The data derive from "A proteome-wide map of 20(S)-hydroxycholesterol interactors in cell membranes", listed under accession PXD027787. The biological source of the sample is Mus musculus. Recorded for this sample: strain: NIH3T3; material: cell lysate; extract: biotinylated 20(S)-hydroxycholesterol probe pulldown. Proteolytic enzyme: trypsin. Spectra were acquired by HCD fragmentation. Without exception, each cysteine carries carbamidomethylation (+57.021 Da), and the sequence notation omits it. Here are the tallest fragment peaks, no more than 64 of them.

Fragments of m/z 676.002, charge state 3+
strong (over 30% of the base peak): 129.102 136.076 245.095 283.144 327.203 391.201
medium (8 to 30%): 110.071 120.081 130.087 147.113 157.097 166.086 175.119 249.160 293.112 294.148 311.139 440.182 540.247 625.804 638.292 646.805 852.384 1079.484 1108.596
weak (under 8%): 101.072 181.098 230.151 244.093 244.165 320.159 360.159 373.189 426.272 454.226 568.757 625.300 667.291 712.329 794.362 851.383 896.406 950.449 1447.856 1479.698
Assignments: y1 +K at 147.113, y2 +M(ox) at 294.148, y3 +P at 391.201, b1 +(carb)-L at 157.097, b2 +Y at 320.159, b6 at 851.383, b7 +V at 950.449, b10^2 +VQD at 646.805, b11^2 +M at 712.329, y1-17 at 130.087, y2-64 at 230.151, y3-64 at 327.203, y3-18 at 373.189, y4-64 at 426.272, b10-17^2 at 638.292, a1 at 129.102, int. QD at 244.093, int. PM(ox) at 245.095, int. YE at 293.112, int. DML at 360.159, imm. Q at 101.072, imm. H at 110.071, imm. Y at 136.076
Sequence: (carb)-LYEQHHVVQDMLVPM(ox)K, 0.90
Bonds covered: 9 of 15
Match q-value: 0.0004
From protein: Delta(24)-sterol reductase (Dhcr24, Q8VCH6)
Location: 377-392
Measured neutral mass: 2024.984 Da